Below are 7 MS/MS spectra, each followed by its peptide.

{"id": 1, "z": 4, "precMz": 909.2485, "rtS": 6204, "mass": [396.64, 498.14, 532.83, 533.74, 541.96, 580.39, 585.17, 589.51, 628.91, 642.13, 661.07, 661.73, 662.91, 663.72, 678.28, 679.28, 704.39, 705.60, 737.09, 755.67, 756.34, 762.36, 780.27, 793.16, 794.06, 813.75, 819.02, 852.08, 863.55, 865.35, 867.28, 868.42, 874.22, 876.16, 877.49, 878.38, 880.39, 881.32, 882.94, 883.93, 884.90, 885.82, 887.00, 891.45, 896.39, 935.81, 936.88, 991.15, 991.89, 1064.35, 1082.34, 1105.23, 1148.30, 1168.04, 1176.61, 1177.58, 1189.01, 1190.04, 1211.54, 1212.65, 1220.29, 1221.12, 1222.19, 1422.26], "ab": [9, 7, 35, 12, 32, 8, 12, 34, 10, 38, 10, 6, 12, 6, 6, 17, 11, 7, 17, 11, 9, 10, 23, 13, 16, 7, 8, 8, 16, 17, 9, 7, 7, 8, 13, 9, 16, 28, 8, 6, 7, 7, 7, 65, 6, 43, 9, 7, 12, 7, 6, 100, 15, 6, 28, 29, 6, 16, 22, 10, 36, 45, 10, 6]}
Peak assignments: 662.91 y12(2+), 935.81 y17(2+), 737.09 y20(3+), 1148.30 y21(2+), 1176.61 y22(2+), 1220.29 y23(2+), 541.96 b8(2+), 580.39 y5-H2O, 1177.58 b9-H2O, 642.13 b10(2+) or b4, 819.02 b14(2+) or y24-H3PO4(3+), 884.90 precursor-H3PO4(4+)
First choice: [TMT6plex]-ILEGPQQSLSGSPLQPIPAS[Phospho]PPPQIPPGLRPR (confidence 85%); other (confidence 15%)
PTMs: a TMT 6/10/11-plex tag on the N-terminus and phosphorylation on S20; Theoretical neutral mass: 3632.9647 Da; Neutral mass: 3632.965 Da; Residues the ladder does not order: I1-S8, P13-Q15, P16-S20, P21-R32

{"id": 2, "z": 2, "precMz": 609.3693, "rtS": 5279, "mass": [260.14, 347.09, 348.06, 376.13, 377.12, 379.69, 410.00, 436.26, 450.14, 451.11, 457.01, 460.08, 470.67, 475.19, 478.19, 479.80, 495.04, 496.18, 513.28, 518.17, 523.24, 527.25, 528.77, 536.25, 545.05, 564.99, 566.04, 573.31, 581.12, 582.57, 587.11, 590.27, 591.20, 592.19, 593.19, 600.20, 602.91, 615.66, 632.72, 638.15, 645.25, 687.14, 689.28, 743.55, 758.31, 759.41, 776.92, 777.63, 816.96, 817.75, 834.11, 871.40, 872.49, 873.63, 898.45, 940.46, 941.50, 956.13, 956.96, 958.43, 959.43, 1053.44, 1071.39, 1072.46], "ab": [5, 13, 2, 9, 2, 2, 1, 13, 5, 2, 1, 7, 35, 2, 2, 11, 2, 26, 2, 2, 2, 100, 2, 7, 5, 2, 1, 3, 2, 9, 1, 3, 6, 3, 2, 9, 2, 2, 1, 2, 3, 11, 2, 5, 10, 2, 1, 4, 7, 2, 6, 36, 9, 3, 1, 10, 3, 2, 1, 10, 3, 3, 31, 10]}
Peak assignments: 260.14 y2, 347.09 y3, 460.08 y4, 573.31 y5, 645.25 b4, 758.31 b5, 871.40 b6, 958.43 b7, 1071.39 b8, 940.46 b7-H2O, 1053.44 b8-H2O, 600.20 precursor-H2O(2+), 759.41 b5 isotope, 872.49 b6 isotope, 959.43 b7 isotope, 1072.46 b8 isotope
First choice: [TMT6plex]-TVSQIISLQ (confidence 99%)
PTMs: a TMT 6/10/11-plex tag on the N-terminus; Theoretical neutral mass: 1216.7230 Da; Neutral mass: 1216.724 Da; Cleavage: one end was not made by the enzyme; Residues the ladder does not order: T1-Q4

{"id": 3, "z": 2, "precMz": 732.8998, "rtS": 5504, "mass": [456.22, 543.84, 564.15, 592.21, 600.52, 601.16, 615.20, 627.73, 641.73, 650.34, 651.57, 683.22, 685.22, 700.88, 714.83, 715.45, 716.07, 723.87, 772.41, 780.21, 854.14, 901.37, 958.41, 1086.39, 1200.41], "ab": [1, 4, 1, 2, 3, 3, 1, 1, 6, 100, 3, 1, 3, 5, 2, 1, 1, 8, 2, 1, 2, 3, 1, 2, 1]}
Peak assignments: 456.22 b2, 685.22 b5, 901.37 b7, 958.41 b8, 1086.39 b10, 723.87 precursor-H2O(2+)
First choice: [TMT6plex]-IISAASEGGANVF (confidence 90%)
PTMs: a TMT 6/10/11-plex tag on the N-terminus; Theoretical neutral mass: 1463.7823 Da; Neutral mass: 1463.785 Da; Cleavage: one end was not made by the enzyme; Residues the ladder does not order: I1-I2, S3-A5, S6-E7, G9-A10, N11-F13

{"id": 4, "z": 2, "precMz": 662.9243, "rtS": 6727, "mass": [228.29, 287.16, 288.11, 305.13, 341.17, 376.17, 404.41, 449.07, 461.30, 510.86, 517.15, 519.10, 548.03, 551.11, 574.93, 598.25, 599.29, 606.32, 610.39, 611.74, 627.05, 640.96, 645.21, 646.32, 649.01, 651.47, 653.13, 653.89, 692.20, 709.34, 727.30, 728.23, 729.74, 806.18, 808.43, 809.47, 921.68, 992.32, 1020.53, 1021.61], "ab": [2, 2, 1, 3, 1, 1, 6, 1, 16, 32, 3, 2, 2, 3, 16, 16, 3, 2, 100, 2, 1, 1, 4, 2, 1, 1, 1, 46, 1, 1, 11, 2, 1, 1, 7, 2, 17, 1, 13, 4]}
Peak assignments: 305.13 y3, 517.15 y5, 727.30 y7, 598.25 b4, 921.68 b7, 1020.53 b8, 653.89 precursor-H2O(2+), 599.29 b4 isotope, 728.23 y7 isotope, 1021.61 b8 isotope
First choice: [TMT6plex]-VLGVPIIVQAS (confidence 90%)
PTMs: a TMT 6/10/11-plex tag on the N-terminus; Theoretical neutral mass: 1323.8329 Da; Neutral mass: 1323.834 Da; Cleavage: one end was not made by the enzyme; Residues the ladder does not order: V1-V4, P5-I6, Q9-S11

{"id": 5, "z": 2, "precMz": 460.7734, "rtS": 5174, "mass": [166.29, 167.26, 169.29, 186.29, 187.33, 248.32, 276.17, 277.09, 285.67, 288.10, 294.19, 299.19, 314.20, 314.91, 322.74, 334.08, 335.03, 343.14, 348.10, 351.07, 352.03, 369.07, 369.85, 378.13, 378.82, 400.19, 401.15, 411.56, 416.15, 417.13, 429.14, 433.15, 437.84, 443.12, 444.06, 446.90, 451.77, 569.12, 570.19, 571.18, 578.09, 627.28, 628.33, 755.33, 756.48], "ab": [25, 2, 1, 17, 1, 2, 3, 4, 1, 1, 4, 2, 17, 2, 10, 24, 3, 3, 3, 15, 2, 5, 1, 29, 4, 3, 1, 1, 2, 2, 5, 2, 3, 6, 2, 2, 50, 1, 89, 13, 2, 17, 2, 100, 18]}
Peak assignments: 294.19 y2, 351.07 y3, 343.14 b1, 400.19 b2, 570.19 b4, 627.28 b5, 755.33 b6, 276.17 y2-H2O, 277.09 y2-NH3, 334.08 y3-NH3, 429.14 a3, 451.77 precursor-H2O(2+), 352.03 y3 isotope, 571.18 b4 isotope, 628.33 b5 isotope, 756.48 b6 isotope
First choice: [TMT6plex]-LGGIGQF (confidence 98%)
PTMs: a TMT 6/10/11-plex tag on the N-terminus; Theoretical neutral mass: 919.5330 Da; Neutral mass: 919.532 Da; Cleavage: one end was not made by the enzyme; Residues the ladder does not order: G3-I4

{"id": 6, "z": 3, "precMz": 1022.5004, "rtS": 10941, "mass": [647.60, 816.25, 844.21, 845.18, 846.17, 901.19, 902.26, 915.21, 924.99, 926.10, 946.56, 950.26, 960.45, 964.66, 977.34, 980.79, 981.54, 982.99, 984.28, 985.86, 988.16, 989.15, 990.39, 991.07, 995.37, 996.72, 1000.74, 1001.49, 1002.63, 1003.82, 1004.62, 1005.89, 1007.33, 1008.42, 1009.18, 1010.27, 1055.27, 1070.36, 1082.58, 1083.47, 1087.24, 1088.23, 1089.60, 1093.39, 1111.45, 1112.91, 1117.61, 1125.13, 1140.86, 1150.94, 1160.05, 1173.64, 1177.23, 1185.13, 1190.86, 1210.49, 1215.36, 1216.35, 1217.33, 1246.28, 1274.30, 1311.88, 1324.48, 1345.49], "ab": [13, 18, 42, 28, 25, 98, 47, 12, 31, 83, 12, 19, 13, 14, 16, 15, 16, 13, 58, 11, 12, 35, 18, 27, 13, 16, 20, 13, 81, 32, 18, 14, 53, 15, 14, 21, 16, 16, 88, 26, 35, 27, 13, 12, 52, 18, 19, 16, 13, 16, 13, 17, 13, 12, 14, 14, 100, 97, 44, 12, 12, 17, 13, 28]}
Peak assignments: 844.21 y8, 901.19 y9, 1087.24 y10, 1125.13 y21(2+), 816.25 b6, 1215.36 b10, 989.15 b17(2+), 1082.58 b18(2+), 1111.45 b19(2+), 845.18 y8 isotope, 902.26 y9 isotope, 1088.23 y10 isotope, 1216.35 b10 isotope
First choice: [TMT6plex]-GSSELLWGGVPQYSSSLWGPPSADDSR via the M+1 peak (confidence 90%)
PTMs: a TMT 6/10/11-plex tag on the N-terminus; Theoretical neutral mass: 3063.4777 Da; Neutral mass: 3064.479 Da (M+1 peak); Residues the ladder does not order: G1-L6, W7-V10, P11-L17, P20-R27

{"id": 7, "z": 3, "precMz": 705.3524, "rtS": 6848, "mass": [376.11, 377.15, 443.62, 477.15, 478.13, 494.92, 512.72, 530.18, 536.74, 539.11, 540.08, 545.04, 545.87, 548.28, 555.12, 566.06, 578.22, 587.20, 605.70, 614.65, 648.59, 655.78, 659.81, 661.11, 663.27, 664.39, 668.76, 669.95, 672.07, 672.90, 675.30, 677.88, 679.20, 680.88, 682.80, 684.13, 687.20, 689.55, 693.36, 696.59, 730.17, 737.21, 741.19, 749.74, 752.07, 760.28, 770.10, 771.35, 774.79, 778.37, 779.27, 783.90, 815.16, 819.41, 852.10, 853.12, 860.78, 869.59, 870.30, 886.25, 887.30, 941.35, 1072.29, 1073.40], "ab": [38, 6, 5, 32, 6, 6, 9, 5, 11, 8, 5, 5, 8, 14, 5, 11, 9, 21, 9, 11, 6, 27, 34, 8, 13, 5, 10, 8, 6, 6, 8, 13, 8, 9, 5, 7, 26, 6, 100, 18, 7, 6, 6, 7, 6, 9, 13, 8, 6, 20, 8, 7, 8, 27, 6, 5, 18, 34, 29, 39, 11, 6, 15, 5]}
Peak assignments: 376.11 y1, 477.15 y2, 548.28 y3, 663.27 y4, 778.37 y5, 941.35 y6, 614.65 y8(2+), 730.17 b5, 886.25 b7, 443.62 b7(2+), 1072.29 b8, 536.74 b8(2+), 668.76 b10(2+), 783.90 b12(2+), 869.59 b14(2+), 530.18 y3-H2O, 760.28 y5-H2O, 512.72 y7-H2O(2+), 605.70 y8-H2O(2+), 578.22 b9-H2O(2+), 659.81 b10-H2O(2+), 860.78 b14-H2O(2+), 587.20 b9(2+) or a4, 819.41 b13(2+) or y13-H2O(2+), 377.15 y1 isotope, 478.13 y2 isotope, 779.27 y5 isotope, 887.30 b7 isotope, 1073.40 b8 isotope
First choice: [TMT6plex]-DNGVDGVWTYDDATK[TMT6plex] (confidence 99%)
PTMs: a TMT 6/10/11-plex tag on the N-terminus and a TMT 6/10/11-plex tag on K15; Theoretical neutral mass: 2113.0370 Da; Neutral mass: 2113.035 Da; Cleavage: one end was not made by the enzyme; Residues the ladder does not order: D1-D5, G6-V7

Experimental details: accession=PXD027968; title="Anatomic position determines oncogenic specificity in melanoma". The sample was sourced from Homo sapiens. Enzyme: trypsin. The spectra come from Orbitrap Fusion Lumos, and fragmentation was by CID. Fragment m/z values are accurate only to about 0.5.